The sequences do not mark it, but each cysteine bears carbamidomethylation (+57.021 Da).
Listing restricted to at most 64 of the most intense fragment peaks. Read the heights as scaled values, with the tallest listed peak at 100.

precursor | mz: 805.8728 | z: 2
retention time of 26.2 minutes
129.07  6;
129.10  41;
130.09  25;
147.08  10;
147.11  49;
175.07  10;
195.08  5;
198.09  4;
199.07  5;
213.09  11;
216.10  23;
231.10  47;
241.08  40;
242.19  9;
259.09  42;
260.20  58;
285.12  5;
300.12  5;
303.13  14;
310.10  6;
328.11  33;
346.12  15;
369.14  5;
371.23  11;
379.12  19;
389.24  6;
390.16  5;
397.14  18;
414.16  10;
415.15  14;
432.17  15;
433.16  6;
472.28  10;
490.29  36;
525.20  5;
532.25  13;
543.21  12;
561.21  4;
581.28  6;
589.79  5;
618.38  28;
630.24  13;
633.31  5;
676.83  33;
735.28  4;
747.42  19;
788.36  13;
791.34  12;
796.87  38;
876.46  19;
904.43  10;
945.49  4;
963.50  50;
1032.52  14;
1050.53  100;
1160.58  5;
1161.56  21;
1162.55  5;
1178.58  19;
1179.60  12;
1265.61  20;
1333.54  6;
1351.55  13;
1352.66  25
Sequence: EESSQSSEEKTELK (0.99)
Modified residues: none; Mass error: -0.5 ppm; Intensity explained: 84%; Protein match: Ankyrin-2 (Ank2, Q8C8R3); Protein's organism: Mus musculus; Observed mass: 1609.731 Da; Residues the ladder does not order: none
What each peak is:
* 129.10 = y1-H2O
* 130.09 = y1-NH3
* 147.08 = int. SS-CO
* 147.11 = y1
* 175.07 = int. SS
* 198.09 = int. SQ-H2O
* 216.10 = int. SQ
* 231.10 = a2
* 241.08 = b2-H2O
* 242.19 = y2-H2O
* 259.09 = b2
* 260.20 = y2
* 285.12 = int. SSQ-H2O
* 303.13 = int. SSQ
* 328.11 = b3-H2O
* 346.12 = b3
* 371.23 = y3-H2O
* 389.24 = y3
* 390.16 = int. SSQS
* 415.15 = b4-H2O
* 432.17 = int. ESSQ
* 472.28 = y4-H2O
* 490.29 = y4
* 543.21 = b5-H2O
* 561.21 = b5
* 581.28 = y10-NH3++
* 589.79 = y10++
* 618.38 = y5
* 630.24 = b6-H2O
* 633.31 = y11++
* 676.83 = y12++
* 735.28 = b7
* 747.42 = y6
* 796.87 = prec-H2O++
* 876.46 = y7
* 945.49 = y8-H2O
* 963.50 = y8
* 1032.52 = y9-H2O
* 1050.53 = y9
* 1160.58 = y10-H2O
* 1161.56 = y10-NH3
* 1265.61 = y11
* 1333.54 = b12-H2O
* 1351.55 = b12
* 1352.66 = y12

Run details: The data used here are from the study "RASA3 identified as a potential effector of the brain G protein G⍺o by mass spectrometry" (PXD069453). Sample source (organism): Mus musculus. The sample: material: whole brain lysate immunoprecipitate; treatment: control IgG IP; extract: gel plug in-gel tryptic digest. Protease: trypsin. Measured on Q Exactive Plus (HCD).